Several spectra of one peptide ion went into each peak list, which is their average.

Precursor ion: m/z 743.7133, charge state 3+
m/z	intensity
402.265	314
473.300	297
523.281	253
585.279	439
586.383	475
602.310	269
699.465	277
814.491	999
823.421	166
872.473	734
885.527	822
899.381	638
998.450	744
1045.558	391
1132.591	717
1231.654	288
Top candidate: AALEEAC[+57.0215]PGVVSC[+57.0215]ADILAIAAK
Est. probability: 99%
Mods: carbamidomethylation on C7 and carbamidomethylation on C13; Theoretical neutral mass: 2228.1181 Da; Share of listed intensity explained: 85%; Bonds covered: 11 of 21; Residues whose order the peaks leave open: A1-A6, C7-G9, I19-K22
Marked peaks: 402.265 (y4+); 473.300 (y5+ +A); 586.383 (y6+ +L); 699.465 (y7+ +I); 814.491 (y8+ +D); 885.527 (y9+ +A); 1045.558 (y10+ +C[+57.0215]); 523.281 (y10++); 1132.591 (y11+ +S); 1231.654 (y12+ +V); 585.279 (b6+); 899.381 (b9+ +C[+57.0215]PG); 998.450 (b10+ +V)

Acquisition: The sample material stems from Zea mays. Fragmentation was done with CID.